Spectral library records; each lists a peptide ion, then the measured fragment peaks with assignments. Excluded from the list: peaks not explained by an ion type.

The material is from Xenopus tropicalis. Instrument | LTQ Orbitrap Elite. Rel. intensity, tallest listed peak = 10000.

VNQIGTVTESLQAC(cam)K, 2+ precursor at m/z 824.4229
```text
129.102;1925 y1-H2O
130.085;262 y1-NH3
147.111;481 y1
197.091;432 b2-NH3
214.118;3567 b2
214.154;1191 int QI-CO
232.074;317 int AC(cam)
242.149;1267 int QI
243.108;2947 int NQ
307.142;2063 y2
314.182;449 a3
325.148;1594 b3-NH3
342.176;9268 b3
356.194;773 int NQI
378.181;2412 y3
427.266;303 a4
455.260;423 b4
488.232;407 y4-H2O
489.214;1237 y4-NH3
506.238;2059 y4
595.314;261 b6-H2O
596.307;318 b6-NH3
619.323;1522 y5
706.353;2228 y6
708.859;355 y13-H2O++
835.400;1263 y7
936.444;5913 y8
1035.513;1808 y9
1136.553;2074 y10
1175.562;1536 y11-H2O
1193.580;10000 y11
1306.664;2925 y12
```
Assignment confidence: secure

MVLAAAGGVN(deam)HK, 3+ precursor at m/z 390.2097
```text
84.081;2939 K-NH3 immonium
86.097;10000 L/I immonium
104.053;4614 M immonium
110.071;2979 H immonium
115.087;1964 int AA-CO
129.102;4150 y1-H2O
130.086;1245 y1-NH3
143.081;1383 int AA
147.112;2466 y1
157.133;3015 int LA-CO
185.128;3293 int LA
185.164;1743 int VL-CO
203.121;8433 a2
213.160;1125 int VL
231.116;2070 b2
256.164;1508 int LAA
266.161;1431 y2-H2O
284.171;4939 y2
284.197;373 int VLA
306.658;321 y6++
342.178;903 y7++
344.200;693 b3
381.186;1108 y3-H2O
399.196;1189 y3
415.236;349 b4
486.277;485 b5
555.284;666 y5
612.309;1893 y6
683.341;1416 y7
754.379;1396 y8
825.421;1121 y9
```
Assignment confidence: secure